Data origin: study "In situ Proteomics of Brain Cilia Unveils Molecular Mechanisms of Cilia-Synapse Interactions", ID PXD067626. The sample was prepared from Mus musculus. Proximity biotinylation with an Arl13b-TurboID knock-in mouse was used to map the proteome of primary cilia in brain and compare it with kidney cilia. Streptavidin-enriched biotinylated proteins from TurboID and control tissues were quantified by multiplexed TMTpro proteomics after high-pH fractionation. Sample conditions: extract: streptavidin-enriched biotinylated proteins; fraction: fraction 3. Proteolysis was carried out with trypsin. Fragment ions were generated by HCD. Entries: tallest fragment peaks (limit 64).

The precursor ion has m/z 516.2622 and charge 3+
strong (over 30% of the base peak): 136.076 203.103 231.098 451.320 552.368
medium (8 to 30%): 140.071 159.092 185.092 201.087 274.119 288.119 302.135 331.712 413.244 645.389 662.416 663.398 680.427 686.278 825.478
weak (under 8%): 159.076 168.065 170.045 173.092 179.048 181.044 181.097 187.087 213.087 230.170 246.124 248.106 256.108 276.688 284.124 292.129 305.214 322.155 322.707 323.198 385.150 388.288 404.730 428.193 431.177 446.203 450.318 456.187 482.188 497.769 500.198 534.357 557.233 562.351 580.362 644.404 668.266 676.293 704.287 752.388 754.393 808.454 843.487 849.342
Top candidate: TEAESWYQTK[TMTpro]
Match confidence: very strong
Formula: C63[13C]7H104N14[15N]2O23 | Intensity explained: 76% | Cleavages seen: 7 of 9
Marked peaks: 136.076 immonium Y; 159.092 immonium W; 173.092 int(EA-28); 201.087 int(EA); 203.103 a2; 213.087 b2-18; 231.098 b2; 246.124 int(SW-28); 256.108 int(SW-18); 274.119 int(SW); 276.688 y2^2; 284.124 b3-18; 288.119 int(AES); 292.129 int(YQ); 302.135 b3; 305.214 tag ion; 331.712 y3-18^2; 413.244 y4-18^2; 431.177 b4; 451.320 y1; 500.198 b5-18; 534.357 y2-18; 552.368 y2; 662.416 y3-18; 663.398 y3-17; 676.293 a6; 680.427 y3; 686.278 b6-18; 704.287 b6; 825.478 y4-18; 843.487 y4; 849.342 b7-18